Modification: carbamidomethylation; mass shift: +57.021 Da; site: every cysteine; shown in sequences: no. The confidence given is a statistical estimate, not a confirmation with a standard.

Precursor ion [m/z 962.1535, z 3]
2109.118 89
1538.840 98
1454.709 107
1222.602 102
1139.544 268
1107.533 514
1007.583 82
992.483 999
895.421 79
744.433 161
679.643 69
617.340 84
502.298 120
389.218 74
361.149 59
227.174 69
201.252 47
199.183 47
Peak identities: 617.340 y5 | 895.421 y7 +YD | 992.483 y8 +P | 1139.544 y9 +F | 389.218 b4 | 502.298 b5 +L | 227.174 internal-LI
Plausible peptides:
* FALGLIGGVQLAGNTWM[Oxidation]FPYDVNQTR [60%]
Precursor neutral mass: 2883.439 Da

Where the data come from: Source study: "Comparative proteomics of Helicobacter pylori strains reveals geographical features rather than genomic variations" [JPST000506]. Experimental condition: organism: Helicobacter pylori. The proteins had been digested by trypsin.